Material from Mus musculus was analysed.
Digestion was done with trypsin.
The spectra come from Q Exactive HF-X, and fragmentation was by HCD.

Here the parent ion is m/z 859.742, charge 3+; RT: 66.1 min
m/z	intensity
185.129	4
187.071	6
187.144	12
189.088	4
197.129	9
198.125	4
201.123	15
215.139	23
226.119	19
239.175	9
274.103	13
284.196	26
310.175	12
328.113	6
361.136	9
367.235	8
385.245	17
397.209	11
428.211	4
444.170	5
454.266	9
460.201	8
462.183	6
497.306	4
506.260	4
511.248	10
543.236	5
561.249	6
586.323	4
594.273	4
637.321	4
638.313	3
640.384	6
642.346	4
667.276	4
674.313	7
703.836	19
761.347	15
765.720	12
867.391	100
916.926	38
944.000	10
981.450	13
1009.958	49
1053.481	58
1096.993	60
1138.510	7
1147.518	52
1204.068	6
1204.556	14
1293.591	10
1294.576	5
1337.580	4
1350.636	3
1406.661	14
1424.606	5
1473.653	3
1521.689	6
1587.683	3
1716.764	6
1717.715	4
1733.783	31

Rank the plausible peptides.
GLLTSSGEVPDDLGGRSDFYNSYK
ID confidence: 99%

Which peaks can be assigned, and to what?
187.071: internal GE
187.144: internal LT-CO
189.088: internal TS
197.129: internal VP
215.139: internal LT
274.103: internal SGE
284.196: b3
310.175: y2
328.113: internal PDD
361.136: internal SSGE
367.235: b4-H2O
385.245: b4
397.209: y3
454.266: b5-H2O
460.201: y7-NH3^2
511.248: y4
674.313: y5
703.836: y12^2
761.347: y13^2
867.391: y15^2
916.926: y16^2
981.450: y17^2
1009.958: y18^2
1053.481: y19^2
1096.993: y20^2
1138.510: y21-H2O^2
1147.518: y21^2
1204.068: y22^2
1293.591: y11
1406.661: y12
1521.689: y13
1716.764: y15-NH3
1733.783: y15

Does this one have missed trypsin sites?
1 missed: after R16.

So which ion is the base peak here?
What appears at m/z 867.391 is y15^2, namely the last 15 residues (PDDLGGRSDFYNSYK), charge 2+.

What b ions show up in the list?
b3 and b4.

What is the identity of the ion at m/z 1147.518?
m/z 1147.518 is labelled y21^2, which refers to the last 21 residues (TSSGEVPDDLGGRSDFYNSYK), charge 2+.